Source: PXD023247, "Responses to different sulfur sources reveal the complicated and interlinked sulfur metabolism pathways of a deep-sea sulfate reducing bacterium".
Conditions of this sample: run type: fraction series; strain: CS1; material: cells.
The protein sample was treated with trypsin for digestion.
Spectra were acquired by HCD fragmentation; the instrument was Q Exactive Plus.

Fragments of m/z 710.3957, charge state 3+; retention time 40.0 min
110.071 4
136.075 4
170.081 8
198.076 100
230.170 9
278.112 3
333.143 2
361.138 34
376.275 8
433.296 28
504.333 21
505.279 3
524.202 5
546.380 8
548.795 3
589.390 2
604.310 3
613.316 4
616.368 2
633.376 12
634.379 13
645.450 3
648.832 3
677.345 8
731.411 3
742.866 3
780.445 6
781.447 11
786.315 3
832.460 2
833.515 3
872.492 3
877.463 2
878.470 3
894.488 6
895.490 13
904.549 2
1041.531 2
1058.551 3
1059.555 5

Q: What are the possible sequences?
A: {"[+229.1629]-LALETDHSEAGMVLGK[+229.1629]": "almost certain"}

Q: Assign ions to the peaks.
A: 433.30 [y2], 230.17 [cleaved tag], 376.28 [y1], 677.35 [b11 2+], 546.38 [y3], 110.07 [imm(H)], 613.32 [b9 2+], 833.52 [y6], 645.45 [y4], 604.31 [b9-H2O 2+], 872.49 [b6], 505.28 [b7 2+], 648.83 [b10 2+], 742.87 [b12 2+], 548.80 [b8 2+], 904.55 [y7]

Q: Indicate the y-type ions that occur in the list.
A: y1, y2, y3, y4, y6 and y7.

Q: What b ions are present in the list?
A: b6, b7, b8, b9, b10, b11 and b12.

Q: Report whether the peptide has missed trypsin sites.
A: Missed cleavages: none.